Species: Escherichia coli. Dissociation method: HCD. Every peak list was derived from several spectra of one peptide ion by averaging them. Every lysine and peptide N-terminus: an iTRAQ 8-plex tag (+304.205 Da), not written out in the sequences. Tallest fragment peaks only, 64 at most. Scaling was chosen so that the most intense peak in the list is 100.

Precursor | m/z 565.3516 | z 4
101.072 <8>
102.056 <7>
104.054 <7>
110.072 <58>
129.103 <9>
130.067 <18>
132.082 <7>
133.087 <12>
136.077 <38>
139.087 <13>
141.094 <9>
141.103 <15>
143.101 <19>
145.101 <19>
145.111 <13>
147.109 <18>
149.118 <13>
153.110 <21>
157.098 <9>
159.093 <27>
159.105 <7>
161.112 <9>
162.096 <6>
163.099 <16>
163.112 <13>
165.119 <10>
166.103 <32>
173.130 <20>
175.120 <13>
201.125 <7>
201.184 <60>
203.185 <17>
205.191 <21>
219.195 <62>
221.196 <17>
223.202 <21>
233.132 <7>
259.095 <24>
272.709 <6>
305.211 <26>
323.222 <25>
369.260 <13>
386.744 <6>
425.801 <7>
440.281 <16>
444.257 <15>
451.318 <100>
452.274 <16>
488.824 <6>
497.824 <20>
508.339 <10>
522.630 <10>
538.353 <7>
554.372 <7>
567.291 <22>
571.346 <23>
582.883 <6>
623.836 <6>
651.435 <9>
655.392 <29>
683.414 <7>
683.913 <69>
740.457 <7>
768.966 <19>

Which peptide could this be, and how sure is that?
KLGSIGSDLGASIK
Confidence: very high

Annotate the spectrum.
305.21 is cleaved tag | 369.26 is b1^2+ | 425.80 is b2^2+ | 451.32 is y1 | 488.82 is b4-18^2+ | 497.82 is b4^2+ | 554.37 is b5^2+ | 582.88 is b6^2+ | 651.44 is y3 | 683.91 is b8^2+ | 740.46 is b9^2+ | 768.97 is b10^2+

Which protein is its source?
Sec-independent protein translocase protein TatA (tatA, P69428), residues 24 to 37.

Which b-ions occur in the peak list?
b1, b2, b4, b5, b6, b8, b9 and b10.